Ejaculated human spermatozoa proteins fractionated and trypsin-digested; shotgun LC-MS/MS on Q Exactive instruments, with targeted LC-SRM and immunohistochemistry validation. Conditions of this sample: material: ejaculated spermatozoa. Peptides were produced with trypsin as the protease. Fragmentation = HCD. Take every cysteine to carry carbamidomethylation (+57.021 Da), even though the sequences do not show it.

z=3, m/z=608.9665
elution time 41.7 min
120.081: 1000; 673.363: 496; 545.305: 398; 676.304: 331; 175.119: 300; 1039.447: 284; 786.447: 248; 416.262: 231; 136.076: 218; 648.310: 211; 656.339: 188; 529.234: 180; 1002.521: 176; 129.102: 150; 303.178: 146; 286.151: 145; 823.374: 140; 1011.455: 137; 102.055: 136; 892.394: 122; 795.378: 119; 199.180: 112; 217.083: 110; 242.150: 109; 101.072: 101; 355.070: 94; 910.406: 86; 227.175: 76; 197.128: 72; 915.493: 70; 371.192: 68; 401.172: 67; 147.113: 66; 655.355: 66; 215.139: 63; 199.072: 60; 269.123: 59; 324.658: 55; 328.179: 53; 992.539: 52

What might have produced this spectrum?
{"ERDQFFSELQEIQR": 0.99}

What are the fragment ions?
175.119 = y1 +R | 303.178 = y2 +Q | 416.262 = y3 +I | 545.305 = y4 +E | 673.363 = y5 +Q | 786.447 = y6 +L | 915.493 = y7 +E | 1002.521 = y8 +S | 286.151 = b2 +ER | 529.234 = b4 +DQ | 676.304 = b5 +F | 823.374 = b6 +F | 910.406 = b7 +S | 1039.447 = b8 +E | 655.355 = y5-H2O | 656.339 = y5-NH3 | 328.179 = y5-H2O²⁺ | 269.123 = b2-NH3 | 892.394 = b7-H2O | 102.055 = a1 | 648.310 = a5 | 795.378 = a6 | 1011.455 = a8 | 199.072 = SE-H2O internal | 217.083 = SE internal | 242.150 = LQ internal | 371.192 = ELQ internal | 101.072 = imm Q | 120.081 = imm F

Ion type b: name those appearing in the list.
b2, b4, b5, b6, b7 and b8.

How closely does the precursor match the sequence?
Computed m/z 608.9674, giving -1.4 ppm error.

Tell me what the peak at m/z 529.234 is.
It is b4 at m/z 529.234: the first 4 residues (ERDQ), charge 1+.

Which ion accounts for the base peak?
The peak at m/z 120.081 is imm F: the immonium ion of phenylalanine.